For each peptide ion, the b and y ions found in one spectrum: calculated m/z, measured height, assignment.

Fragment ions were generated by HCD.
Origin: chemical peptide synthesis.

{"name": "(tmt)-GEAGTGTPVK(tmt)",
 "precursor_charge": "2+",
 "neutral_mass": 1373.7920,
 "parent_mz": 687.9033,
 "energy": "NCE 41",
 "peakList": [[572.397, 100, "y3"], [376.276, 86, "y1"], [803.410, 53, "b7"], [416.234, 49, "b2"], [702.362, 32, "b6"], [544.293, 29, "b4"], [487.271, 26, "b3"], [888.535, 24, "y7"], [999.531, 22, "b9"], [645.341, 21, "b5"], [730.466, 10, "y5"], [959.572, 8, "y8"]]}

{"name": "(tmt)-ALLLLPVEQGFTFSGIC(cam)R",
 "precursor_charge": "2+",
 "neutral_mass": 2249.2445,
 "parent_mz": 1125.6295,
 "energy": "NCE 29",
 "peakList": [[1497.715, 100, "y13"], [753.544, 75, "b5"], [640.460, 58, "b4"], [527.375, 36, "b3"], [1610.800, 22, "y14"], [414.291, 19, "b2"], [1723.884, 14, "y15"], [301.207, 11, "b1"], [1172.552, 8, "y10"], [1836.968, 7, "y16"], [1301.594, 5, "y11"], [1044.493, 4, "y9"], [1078.707, 4, "b8"], [175.119, 3, "y1"], [840.403, 3, "y7"], [949.665, 3, "b7"], [1206.766, 3, "b9"], [1400.663, 3, "y12"], [1950.052, 3, "y17"], [335.150, 2, "y2"], [505.255, 2, "y4"], [592.287, 2, "y5"], [739.356, 2, "y6"], [749.361, 2, "y13^2"], [805.903, 1, "y14^2"], [1410.856, 1, "b11"]]}

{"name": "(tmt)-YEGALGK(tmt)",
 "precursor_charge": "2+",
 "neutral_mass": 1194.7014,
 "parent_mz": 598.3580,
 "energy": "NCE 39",
 "peakList": [[433.297, 100, "y2"], [674.440, 94, "y5"], [393.234, 84, "b1"], [650.335, 84, "b4"], [522.276, 74, "b2"], [803.482, 70, "y6"], [376.276, 68, "y1"], [546.381, 51, "y3"], [763.419, 43, "b5"], [579.298, 39, "b3"], [820.440, 25, "b6"], [617.418, 21, "y4"]]}

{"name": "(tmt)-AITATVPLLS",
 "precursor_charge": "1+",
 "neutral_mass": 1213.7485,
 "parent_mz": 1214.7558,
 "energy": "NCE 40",
 "peakList": [[301.207, 100, "b1"], [586.376, 82, "b4"], [515.339, 80, "b3"], [414.291, 67, "b2"], [687.424, 48, "b5"], [786.492, 4, "b6"], [219.134, 3, "y2"], [429.271, 2, "y4"]]}

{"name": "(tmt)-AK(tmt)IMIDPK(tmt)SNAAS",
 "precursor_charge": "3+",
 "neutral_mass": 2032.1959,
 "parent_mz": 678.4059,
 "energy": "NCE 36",
 "peakList": [[565.854, 100, "b6^2"], [903.510, 30, "y7"], [451.799, 25, "b4^2"], [386.278, 13, "b3^2"], [508.341, 10, "b5^2"], [329.736, 8, "b2^2"], [1130.701, 6, "b6"], [301.207, 3, "b1"], [1018.537, 3, "y8"], [658.465, 2, "b2"], [806.457, 2, "y6"], [177.087, 1, "y2"], [771.549, 1, "b3"], [793.009, 1, "b8^2"], [867.005, 1, "y12^2"], [893.547, 1, "b10^2"], [1015.674, 1, "b5"], [1262.661, 1, "y10"]]}

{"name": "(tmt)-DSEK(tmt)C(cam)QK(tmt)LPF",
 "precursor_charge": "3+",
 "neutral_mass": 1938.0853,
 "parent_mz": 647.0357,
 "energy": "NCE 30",
 "peakList": [[345.197, 100, "b1"], [263.139, 29, "y2"], [797.955, 17, "y9^2"], [838.984, 14, "b8^2"], [689.918, 13, "y7^2"], [782.442, 10, "b7^2"], [561.272, 9, "b3"], [603.813, 9, "b6^2"], [459.768, 7, "b4^2"], [733.481, 6, "y4"], [166.086, 4, "y1"], [539.784, 4, "b5^2"], [376.223, 3, "y3"], [432.229, 3, "b2"], [754.439, 3, "y8^2"]]}

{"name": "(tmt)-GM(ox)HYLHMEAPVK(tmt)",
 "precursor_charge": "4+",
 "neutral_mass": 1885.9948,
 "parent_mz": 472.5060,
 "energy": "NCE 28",
 "peakList": [[376.276, 100, "y1"], [658.310, 81, "b9^2"], [286.702, 64, "y3^2"], [572.397, 53, "y3"], [475.344, 52, "y2"], [622.791, 52, "b8^2"], [492.750, 49, "b6^2"], [415.530, 40, "b8^3"], [439.209, 40, "b9^3"], [558.270, 14, "b7^2"], [847.433, 11, "b5"], [424.220, 7, "b5^2"], [322.221, 6, "y4^2"], [643.434, 6, "y4"], [367.678, 5, "b4^2"], [286.147, 4, "b3^2"], [328.836, 4, "b6^3"], [471.560, 4, "b10^3"], [372.516, 3, "b7^3"], [571.286, 3, "b3"], [734.349, 3, "b4"]]}

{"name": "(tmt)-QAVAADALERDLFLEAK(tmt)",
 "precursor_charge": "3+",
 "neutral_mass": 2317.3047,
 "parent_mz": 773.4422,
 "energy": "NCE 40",
 "peakList": [[785.435, 100, "b6"], [358.229, 93, "b1"], [376.276, 88, "y1"], [429.266, 79, "b2"], [447.313, 77, "y2"], [528.334, 65, "b3"], [576.355, 56, "y3"], [856.473, 56, "b7"], [741.909, 52, "b12^2"], [689.440, 49, "y4"], [599.371, 44, "b4"], [836.508, 39, "y5"], [981.049, 33, "y16^2"], [120.081, 30, "imm. F"], [949.592, 30, "y6"], [685.367, 27, "b11^2"], [610.864, 24, "y8^2"], [670.409, 23, "b5"], [1064.619, 23, "y7"], [969.557, 22, "b8"], [936.507, 20, "b15^2"], [895.996, 18, "y14^2"], [945.530, 18, "y15^2"], [1098.599, 14, "b9"], [815.444, 11, "b13^2"], [871.986, 8, "b14^2"], [627.854, 7, "b10^2"], [860.478, 7, "y13^2"], [972.025, 7, "b16^2"], [824.959, 6, "y12^2"], [675.385, 4, "y9^2"], [731.927, 3, "y10^2"], [1220.720, 3, "y8"], [1369.727, 3, "b11"], [1533.884, 3, "y11"]]}

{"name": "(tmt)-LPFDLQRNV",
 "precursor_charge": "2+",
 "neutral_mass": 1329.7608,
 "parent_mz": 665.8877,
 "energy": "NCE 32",
 "peakList": [[343.254, 100, "b1"], [629.373, 34, "y5"], [702.402, 28, "b4"], [988.521, 16, "y8"], [550.327, 5, "b7^2"], [815.486, 4, "b5"], [232.129, 3, "y2"], [587.375, 3, "b3"], [388.230, 2, "y3"], [494.764, 2, "y8^2"], [516.289, 2, "y4"], [744.400, 2, "y6"], [891.468, 2, "y7"], [943.545, 2, "b6"], [440.307, 1, "b2"], [607.348, 1, "b8^2"]]}

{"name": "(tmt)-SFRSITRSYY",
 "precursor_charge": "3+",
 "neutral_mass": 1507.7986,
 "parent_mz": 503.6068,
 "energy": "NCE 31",
 "peakList": [[689.325, 100, "y5"], [182.081, 85, "y1"], [889.441, 85, "y7"], [310.690, 73, "b3^2"], [802.409, 49, "y6"], [464.271, 39, "b2"], [317.202, 20, "b1"], [345.145, 17, "y2"], [354.206, 17, "b4^2"], [461.271, 17, "b6^2"], [596.809, 17, "y9^2"], [410.748, 12, "b5^2"], [588.278, 12, "y4"], [539.322, 7, "b7^2"], [664.370, 7, "b9^2"]]}